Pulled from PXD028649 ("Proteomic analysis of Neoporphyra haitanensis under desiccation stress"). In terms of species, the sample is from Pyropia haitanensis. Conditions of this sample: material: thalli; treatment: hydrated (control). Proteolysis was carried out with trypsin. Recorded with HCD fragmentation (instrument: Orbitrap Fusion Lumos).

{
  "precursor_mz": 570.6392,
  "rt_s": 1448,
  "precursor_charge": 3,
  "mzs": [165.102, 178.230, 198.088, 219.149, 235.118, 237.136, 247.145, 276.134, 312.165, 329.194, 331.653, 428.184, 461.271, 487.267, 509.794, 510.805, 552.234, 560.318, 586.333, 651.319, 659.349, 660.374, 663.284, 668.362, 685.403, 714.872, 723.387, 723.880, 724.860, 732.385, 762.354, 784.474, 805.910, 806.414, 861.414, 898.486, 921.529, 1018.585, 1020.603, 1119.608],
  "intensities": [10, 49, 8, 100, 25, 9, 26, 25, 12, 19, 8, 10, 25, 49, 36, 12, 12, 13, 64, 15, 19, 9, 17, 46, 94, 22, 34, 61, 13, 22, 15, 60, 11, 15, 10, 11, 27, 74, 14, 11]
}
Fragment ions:
* 329.194 = y3 +PGR
* 165.102 = y3^2
* 487.267 = y5 +GT
* 586.333 = y6 +V
* 685.403 = y7 +V
* 784.474 = y8 +V
* 921.529 = y9 +H
* 461.271 = y9^2
* 1018.585 = y10 +P
* 509.794 = y10^2
* 560.318 = y11^2 +T
* 668.362 = y13^2 +SE
* 732.385 = y14^2 +Q
* 805.910 = y15^2 +F
* 247.145 = b2 +VF
* 312.165 = y3-NH3
* 659.349 = y13-H2O^2
* 723.387 = y14-H2O^2
* 723.880 = y14-NH3^2
* 219.149 = a2
* 235.118 = int(PH)
* 237.136 = int(HV)
* 276.134 = int(FQ)
* 806.414 = y15^2 M+1
Assignment: VFQSETPHVVVGTPGR
Confidence in the match: almost certain
PTMs: none
Theoretical neutral mass: 1708.8897 Da
Explained intensity: 79%
Backbone bonds with an ion: 11 of 15
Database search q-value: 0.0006
Measured neutral mass: 1708.896 Da
Order not fixed by the main ion series: S4-E5, G12-T13, P14-R16